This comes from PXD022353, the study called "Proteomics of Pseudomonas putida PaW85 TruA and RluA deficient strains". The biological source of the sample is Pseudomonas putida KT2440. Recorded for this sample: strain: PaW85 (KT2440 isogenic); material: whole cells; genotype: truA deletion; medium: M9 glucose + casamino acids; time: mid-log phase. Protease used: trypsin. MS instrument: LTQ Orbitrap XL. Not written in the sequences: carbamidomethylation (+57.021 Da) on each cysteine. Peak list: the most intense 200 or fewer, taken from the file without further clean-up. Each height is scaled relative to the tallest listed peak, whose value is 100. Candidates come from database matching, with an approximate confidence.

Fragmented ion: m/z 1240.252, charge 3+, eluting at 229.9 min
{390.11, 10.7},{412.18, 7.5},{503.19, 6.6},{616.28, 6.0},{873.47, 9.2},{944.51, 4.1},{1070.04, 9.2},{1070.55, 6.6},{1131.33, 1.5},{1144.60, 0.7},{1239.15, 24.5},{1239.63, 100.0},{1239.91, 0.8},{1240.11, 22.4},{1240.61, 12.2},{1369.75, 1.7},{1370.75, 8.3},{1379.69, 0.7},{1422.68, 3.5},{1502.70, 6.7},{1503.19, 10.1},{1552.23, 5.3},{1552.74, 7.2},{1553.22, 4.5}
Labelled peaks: 873.47 = y8, 944.51 = y9 +A, 1144.60 = y11 +TV, 1070.04 = y21++, 1422.68 = y27++, 1502.70 = y28++ +C, 1552.23 = y29++ +V, 390.11 = b3 +DNC, 503.19 = b4 +I, 616.28 = b5 +I, 1070.55 = y21++ M+1, 1503.19 = y28++ M+1
Assignment: DNCIIVCSIENFDPMGVHTGDSITVAPAQTLTDK
ID confidence: 0.90
Monoisotopic mass: 3717.7324 Da
Intensity explained: 29%
Cleavages seen: 9 of 33
Source protein: Carbamoyl phosphate synthase large chain (carB, Q88DU6)
Observed mass: 3717.734 Da
Order taken from the database: D1-C3, S8-D13, P14-I23, T24-V25, P27-K34